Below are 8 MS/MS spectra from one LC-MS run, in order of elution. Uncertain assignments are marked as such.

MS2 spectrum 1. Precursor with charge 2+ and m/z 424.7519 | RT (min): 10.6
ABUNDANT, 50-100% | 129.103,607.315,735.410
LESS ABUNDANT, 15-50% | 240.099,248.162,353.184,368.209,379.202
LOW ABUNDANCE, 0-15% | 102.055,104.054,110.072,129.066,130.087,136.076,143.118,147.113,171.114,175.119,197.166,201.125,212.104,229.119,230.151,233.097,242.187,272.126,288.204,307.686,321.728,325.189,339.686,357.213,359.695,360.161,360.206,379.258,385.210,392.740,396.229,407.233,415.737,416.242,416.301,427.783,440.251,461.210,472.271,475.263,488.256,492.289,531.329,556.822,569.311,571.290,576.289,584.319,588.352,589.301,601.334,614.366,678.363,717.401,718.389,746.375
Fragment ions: y1 147.113, y2 248.162, y3 379.202, y4 492.289, y5 607.315, y6 735.410, y6 2+ 368.209, b2 242.187, b3 357.213, y1-H2O 129.103, y1-NH3 130.087, y2-H2O 230.151, y4-NH3 475.263, y5-H2O 589.301, y6-H2O 717.401, y6-NH3 718.389, y6-NH3 2+ 359.695, b5-NH3 584.319, parent-NH3 2+ 416.242, int. DI-CO 201.125, int. DI 229.119, int. MT 233.097, int. DIM 360.161, int. DIMT 461.210, int. KDIM 488.256, imm M 104.054
First choice: IKDIMTK, probability 99%
Bonds covered: 6 of 6
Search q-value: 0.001
From protein: CBS domain Related protein (MMP0420, Q6M051)
Protein positions: 119-125

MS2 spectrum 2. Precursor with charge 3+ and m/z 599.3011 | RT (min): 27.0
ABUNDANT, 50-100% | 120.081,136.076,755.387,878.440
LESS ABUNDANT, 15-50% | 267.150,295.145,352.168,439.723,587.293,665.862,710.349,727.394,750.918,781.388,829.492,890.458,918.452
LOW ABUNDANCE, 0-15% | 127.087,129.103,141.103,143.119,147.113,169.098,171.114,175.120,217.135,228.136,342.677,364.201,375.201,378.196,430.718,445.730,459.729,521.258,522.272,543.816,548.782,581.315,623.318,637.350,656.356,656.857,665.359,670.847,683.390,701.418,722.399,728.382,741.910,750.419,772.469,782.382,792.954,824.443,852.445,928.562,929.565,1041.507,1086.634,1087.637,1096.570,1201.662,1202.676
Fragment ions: y1 175.120, y3 375.201, y4 522.272, y5 623.318, y6 710.349, y7 781.388, y8 878.440, y8 2+ 439.723, y9 1041.507, y9 2+ 521.258, b5 587.293, b6 2+ 342.677, b7 755.387, b7 2+ 378.196, b8 918.452, b8 2+ 459.729, y8-H2O 2+ 430.718, a7 727.394, a8 890.458, int. PA-CO 141.103, int. PA 169.098, imm F 120.081, imm Y 136.076
First choice: ERGPFPAYPASTFAER, probability 99%
Bonds covered: 10 of 15
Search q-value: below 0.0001
From protein: Vitamin B12-dependent ribonucleotide reductase (DVU_3379, Q725P5)
Protein positions: 434-449
Another precursor seems to contribute: FFGLGADGTVGANKQAIK [z=3] - y1 147.113, b2 295.145, b3 352.168, y7 772.469, y8 829.492, y9 928.562, y11 1086.634, y12 1201.662

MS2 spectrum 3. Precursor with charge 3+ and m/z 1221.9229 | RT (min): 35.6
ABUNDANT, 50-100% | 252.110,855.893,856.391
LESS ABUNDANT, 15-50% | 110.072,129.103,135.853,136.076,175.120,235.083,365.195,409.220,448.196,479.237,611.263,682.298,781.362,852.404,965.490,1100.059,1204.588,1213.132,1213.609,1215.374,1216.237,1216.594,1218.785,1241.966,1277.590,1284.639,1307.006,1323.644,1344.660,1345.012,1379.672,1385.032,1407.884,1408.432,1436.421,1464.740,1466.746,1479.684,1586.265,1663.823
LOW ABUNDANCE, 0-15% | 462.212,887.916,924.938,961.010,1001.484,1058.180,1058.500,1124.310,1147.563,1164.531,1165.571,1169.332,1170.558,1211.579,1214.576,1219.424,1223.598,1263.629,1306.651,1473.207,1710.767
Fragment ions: y1 175.120, y10 1001.484, y11 1164.531, y25 2+ 1379.672, b24-NH3 2+ 1323.644, a2 129.103, parent-NH3 3+ 1216.237, imm H 110.072, imm Y 136.076
First choice: GVYSSPESVLSEQSQQAIFPEHVYGLDSGGNPER, probability 60%

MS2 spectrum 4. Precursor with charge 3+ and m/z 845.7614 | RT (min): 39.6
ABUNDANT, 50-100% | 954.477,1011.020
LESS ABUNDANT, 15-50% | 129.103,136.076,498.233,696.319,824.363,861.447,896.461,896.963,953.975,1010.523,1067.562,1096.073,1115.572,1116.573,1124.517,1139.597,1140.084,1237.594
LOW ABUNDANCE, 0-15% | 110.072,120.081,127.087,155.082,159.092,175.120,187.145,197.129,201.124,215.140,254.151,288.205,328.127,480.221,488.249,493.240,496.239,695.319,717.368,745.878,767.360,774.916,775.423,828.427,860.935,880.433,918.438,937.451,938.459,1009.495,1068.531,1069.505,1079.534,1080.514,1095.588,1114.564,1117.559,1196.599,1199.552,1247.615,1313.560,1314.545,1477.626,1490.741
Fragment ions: y1 175.120, y2 288.205, y9 1079.534, y13 2+ 774.916, y15 2+ 860.935, y16 2+ 896.461, y17 2+ 953.975, y18 2+ 1010.523, y20 2+ 1095.588, b23 2+ 1124.517, b5-H2O 328.127, b7-H2O 498.233, imm F 120.081, y13 2+ iso1 775.423, y16 2+ iso1 896.963
First choice: GSGGSGLLDAGDTLRVPFAESMELR, probability 90%
Bonds covered: 9 of 24
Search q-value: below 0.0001
From protein: DUF342 domain-containing protein (DVU_1448, Q72C36)
Protein positions: 169-193

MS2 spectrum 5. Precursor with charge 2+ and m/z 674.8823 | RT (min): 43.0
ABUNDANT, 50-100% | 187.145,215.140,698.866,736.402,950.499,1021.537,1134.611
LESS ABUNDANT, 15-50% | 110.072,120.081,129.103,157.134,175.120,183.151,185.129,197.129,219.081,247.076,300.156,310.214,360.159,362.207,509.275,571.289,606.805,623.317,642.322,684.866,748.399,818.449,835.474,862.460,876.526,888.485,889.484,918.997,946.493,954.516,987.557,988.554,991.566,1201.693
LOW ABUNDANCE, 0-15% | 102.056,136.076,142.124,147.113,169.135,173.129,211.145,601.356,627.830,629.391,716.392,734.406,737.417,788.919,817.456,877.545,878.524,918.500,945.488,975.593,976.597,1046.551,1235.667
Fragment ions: y1 147.113, y3 362.207, y4 509.275, y5 623.317, y6 736.402, y7 835.474, y8 950.499, y9 1021.537, y10 1134.611, y11 1235.667, b2 215.140, b9 987.557, y1-H2O 129.103, y7-H2O 817.456, y7-NH3 818.449, b2-H2O 197.129, b3-H2O 310.214, a2 187.145, int. IA-CO 157.134, int. IA 185.129, int. IAD 300.156, imm F 120.081
First choice: LTIADVLNFSQK, probability 99%
Bonds covered: 10 of 11
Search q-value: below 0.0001

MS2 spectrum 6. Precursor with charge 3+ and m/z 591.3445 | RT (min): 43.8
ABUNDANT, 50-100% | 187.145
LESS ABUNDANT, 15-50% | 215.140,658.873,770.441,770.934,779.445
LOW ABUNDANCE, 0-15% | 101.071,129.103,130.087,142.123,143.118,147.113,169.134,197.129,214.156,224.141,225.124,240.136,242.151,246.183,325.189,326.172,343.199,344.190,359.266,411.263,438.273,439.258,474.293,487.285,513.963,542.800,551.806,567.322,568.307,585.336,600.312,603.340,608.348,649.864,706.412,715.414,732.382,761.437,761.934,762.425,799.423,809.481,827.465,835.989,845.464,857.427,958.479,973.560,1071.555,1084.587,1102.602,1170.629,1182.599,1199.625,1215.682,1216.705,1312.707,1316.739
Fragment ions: y1 147.113, y2 246.183, y3 359.266, y4 474.293, y5 603.340, y6 732.382, y7 845.464, y8 973.560, y8 2+ 487.285, y9 1102.602, y9 2+ 551.806, y10 1215.682, y10 2+ 608.348, y11 1316.739, y11 2+ 658.873, y12 2+ 715.414, y13 2+ 779.445, y14 2+ 835.989, b2 215.140, b3 343.199, b11 2+ 649.864, y1-H2O 129.103, y1-NH3 130.087, y9-H2O 1084.587, y9-H2O 2+ 542.800, y12-H2O 2+ 706.412, y13-H2O 2+ 770.441, y13-NH3 2+ 770.934, b2-H2O 197.129, b3-H2O 325.189, b3-NH3 326.172, b4-H2O 438.273, b4-NH3 439.258, a2 187.145, int. IQ-CO 214.156, int. IQ 242.151, imm Q 101.071
First choice: TIQLTLEKLEEDLVK, probability 99%
Bonds covered: 14 of 14
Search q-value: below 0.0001
From protein: A-type ATP synthase subunit E (atpE, Q6LYF0)
Protein positions: 81-95

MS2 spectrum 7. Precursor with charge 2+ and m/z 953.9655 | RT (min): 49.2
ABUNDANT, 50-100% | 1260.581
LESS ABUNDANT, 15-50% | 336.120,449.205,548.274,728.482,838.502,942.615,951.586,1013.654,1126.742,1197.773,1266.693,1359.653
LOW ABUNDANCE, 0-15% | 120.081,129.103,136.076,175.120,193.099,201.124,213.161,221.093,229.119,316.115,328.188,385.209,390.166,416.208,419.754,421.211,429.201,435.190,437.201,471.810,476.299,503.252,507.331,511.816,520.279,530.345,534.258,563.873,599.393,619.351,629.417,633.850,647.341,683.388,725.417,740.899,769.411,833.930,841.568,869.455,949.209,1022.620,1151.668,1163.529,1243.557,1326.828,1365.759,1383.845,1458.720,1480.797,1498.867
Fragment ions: y1 175.120, y3 437.201, y9 1163.529, y10 1260.581, y11 1359.653, y12 1458.720, b2 221.093, b3 336.120, b4 449.205, b5 548.274, b6 647.341, y10-NH3 1243.557, a2 193.099, a4 421.211, a5 520.279, a6 619.351, int. DIV 328.188, int. VPST 385.209, imm F 120.081, imm Y 136.076
First choice: GYDIVVPSTYFIDMMR, probability 99%
Bonds covered: 8 of 15
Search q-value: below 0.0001
From protein: Polyamine ABC transporter, periplasmic polyamine-binding protein (DVU_0095, Q72FW8)
Protein positions: 73-88

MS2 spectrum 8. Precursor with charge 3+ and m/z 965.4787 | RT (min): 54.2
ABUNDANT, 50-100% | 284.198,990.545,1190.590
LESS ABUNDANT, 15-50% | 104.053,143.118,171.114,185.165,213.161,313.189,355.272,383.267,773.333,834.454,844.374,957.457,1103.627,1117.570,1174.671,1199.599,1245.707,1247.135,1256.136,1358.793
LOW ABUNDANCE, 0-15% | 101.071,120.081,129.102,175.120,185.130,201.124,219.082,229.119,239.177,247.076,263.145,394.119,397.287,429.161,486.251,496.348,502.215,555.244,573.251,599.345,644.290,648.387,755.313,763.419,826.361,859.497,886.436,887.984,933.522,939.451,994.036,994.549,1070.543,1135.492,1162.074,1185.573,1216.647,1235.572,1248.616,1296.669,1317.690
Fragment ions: y4 486.251, y5 599.345, y7 859.497, y9 1117.570, y10 1216.647, y11 1317.690, y18 2+ 1070.543, b2 185.130, b3 313.189, b8 886.436, y1-H2O 129.102, y2-NH3 201.124, y10-NH3 1199.599, y16-NH3 2+ 939.451, imm Q 101.071, imm M 104.053, imm F 120.081
First choice: IAQLSQNMNFLADMTVEEFLIMHAK, probability 90%
Bonds covered: 10 of 24
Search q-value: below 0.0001
From protein: ABC transporter ATPase subunit (MMP0272, Q6M0J8)
Protein positions: 83-107

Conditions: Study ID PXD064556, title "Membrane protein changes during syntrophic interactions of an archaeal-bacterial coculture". The study's record names Nitratidesulfovibrio vulgaris str. Hildenborough and Methanococcus maripaludis S2. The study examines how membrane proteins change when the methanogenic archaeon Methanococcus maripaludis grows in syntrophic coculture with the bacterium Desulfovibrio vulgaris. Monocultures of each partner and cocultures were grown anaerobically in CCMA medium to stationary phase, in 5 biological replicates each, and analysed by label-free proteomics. Conditions of this sample: material: whole cells; medium: CCMA medium, anaerobic, 37 °C; time: stationary phase. For digestion, trypsin was used. Which instrument and fragmentation? Orbitrap Exploris 480 and HCD.